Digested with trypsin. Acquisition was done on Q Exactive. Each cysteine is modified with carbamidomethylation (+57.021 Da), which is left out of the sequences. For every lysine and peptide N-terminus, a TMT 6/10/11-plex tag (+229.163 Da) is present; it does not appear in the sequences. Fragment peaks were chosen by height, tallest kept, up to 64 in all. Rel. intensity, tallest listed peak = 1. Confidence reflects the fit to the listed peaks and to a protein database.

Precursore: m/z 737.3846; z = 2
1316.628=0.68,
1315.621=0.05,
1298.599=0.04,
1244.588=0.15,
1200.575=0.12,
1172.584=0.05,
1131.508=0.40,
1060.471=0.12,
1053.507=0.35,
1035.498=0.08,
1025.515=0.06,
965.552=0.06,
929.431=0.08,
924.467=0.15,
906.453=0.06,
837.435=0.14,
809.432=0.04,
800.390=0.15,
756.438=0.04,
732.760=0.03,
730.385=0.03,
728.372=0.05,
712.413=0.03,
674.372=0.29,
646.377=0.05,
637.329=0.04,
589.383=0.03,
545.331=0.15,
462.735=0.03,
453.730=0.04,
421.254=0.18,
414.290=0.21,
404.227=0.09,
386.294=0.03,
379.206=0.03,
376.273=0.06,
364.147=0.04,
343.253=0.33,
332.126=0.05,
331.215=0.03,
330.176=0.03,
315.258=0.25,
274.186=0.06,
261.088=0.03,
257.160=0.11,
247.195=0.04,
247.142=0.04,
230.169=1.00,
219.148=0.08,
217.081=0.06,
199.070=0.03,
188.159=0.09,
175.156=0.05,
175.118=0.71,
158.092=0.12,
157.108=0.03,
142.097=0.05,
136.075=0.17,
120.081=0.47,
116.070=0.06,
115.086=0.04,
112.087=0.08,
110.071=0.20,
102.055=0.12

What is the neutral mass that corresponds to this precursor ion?
The neutral mass is 1472.755 Da, from (m/z − 1.00728) × 2.

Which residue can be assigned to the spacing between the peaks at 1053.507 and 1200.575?
The match is phenylalanine (F): gap 147.068, residue mass 147.068.

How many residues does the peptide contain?
The peptide is 10 residues long.

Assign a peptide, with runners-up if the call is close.
LAMEYSEFVR [firm, 99%]

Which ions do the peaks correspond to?
mz,ion
102.06,imm. E
112.09,imm. R-NH3
120.08,imm. F
136.08,imm. Y
157.11,y1-H2O
158.09,y1-NH3
175.12,y1
199.07,int(SE-H2O)
217.08,int(SE)
219.15,int(FV-CO)
230.17,whole tag
247.14,int(FV)
257.16,y2-NH3
261.09,int(ME)
274.19,y2
315.26,a1
332.13,int(AME)
343.25,b1
364.15,int(SEF)
386.29,a2
404.23,y3-NH3
414.29,b2
421.25,y3
545.33,b3
637.33,y5
646.38,a4
674.37,b4
728.37,precursor-H2O++
800.39,y6
837.44,b5
906.45,b6-H2O
924.47,b6
929.43,y7
1025.52,a7
1035.50,b7-H2O
1053.51,b7
1060.47,y8
1131.51,y9
1172.58,a8
1200.58,b8

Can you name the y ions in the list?
y1, y2, y3, y5, y6, y7, y8 and y9.

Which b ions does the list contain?
b1, b2, b3, b4, b5, b6, b7 and b8.